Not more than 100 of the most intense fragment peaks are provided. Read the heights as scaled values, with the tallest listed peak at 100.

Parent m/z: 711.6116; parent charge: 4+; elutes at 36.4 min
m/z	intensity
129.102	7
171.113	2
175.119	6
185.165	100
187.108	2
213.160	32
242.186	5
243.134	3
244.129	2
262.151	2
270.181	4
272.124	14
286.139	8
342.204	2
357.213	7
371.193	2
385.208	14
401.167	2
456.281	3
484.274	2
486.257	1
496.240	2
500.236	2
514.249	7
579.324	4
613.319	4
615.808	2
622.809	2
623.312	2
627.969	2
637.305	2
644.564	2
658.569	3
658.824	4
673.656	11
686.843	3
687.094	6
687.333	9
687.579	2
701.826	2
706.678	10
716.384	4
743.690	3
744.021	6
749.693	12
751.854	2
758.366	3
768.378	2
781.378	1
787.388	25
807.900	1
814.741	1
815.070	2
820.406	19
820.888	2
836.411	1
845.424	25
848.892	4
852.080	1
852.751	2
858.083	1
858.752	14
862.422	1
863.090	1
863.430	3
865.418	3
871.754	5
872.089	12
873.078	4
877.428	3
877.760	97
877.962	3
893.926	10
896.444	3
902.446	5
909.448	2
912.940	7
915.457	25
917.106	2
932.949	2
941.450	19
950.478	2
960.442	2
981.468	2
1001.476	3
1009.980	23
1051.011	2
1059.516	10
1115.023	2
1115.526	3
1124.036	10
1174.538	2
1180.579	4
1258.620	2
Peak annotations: 175.119 -> y1 +R, 262.151 -> y2 +S, 579.324 -> y5 +GFI, 716.384 -> y6 +H, 845.424 -> y7 +E, 622.809 -> y10^2 +RQD, 687.333 -> y11^2 +E, 751.854 -> y12^2 +E, 848.892 -> y13^2 +H(cam), 912.940 -> y14^2 +K, 941.450 -> y15^2 +G, 627.969 -> y15^3, 1009.980 -> y16^2 +H, 673.656 -> y16^3, 1059.516 -> y17^2 +V, 706.678 -> y17^3, 1124.036 -> y18^2 +E, 749.693 -> y18^3, 1180.579 -> y19^2 +I, 787.388 -> y19^3, 820.406 -> y20^3 +V, 858.752 -> y21^3 +D, 877.760 -> y22^3 +G, 658.569 -> y22^4, 915.457 -> y23^3 +L, 686.843 -> y23^4, 213.160 -> b2 +VL, 270.181 -> b3 +G, 385.208 -> b4 +D, 484.274 -> b5 +V, 1001.476 -> y16-NH3^2, 1115.023 -> y18-H2O^2, 1115.526 -> y18-NH3^2, 185.165 -> a2, 242.186 -> a3, 357.213 -> a4, 456.281 -> a5, 171.113 -> int LG, 243.134 -> int IE, 272.124 -> int GDV, 286.139 -> int LGD, 342.204 -> int VIE, 623.312 -> y10^2 iso1, 658.824 -> y22^4 iso1, 687.094 -> y23^4 iso1
Peptide candidates:
  VLGDVIEVHGKH(cam)EERQDEHGFISR, likely
  VLGDVIEVHGK(cam)HEERQDEHGFISR, long shot
Same sequence; the site is what is uncertain.
From protein: Alpha-crystallin B chain (CRYAB, P02511)
Position in protein: 93-116
Organism: Homo sapiens

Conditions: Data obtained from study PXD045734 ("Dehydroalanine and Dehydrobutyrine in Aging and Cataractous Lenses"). Sample from Homo sapiens. Protease: trypsin. Instrument used: Q Exactive. Fragmentation used: HCD.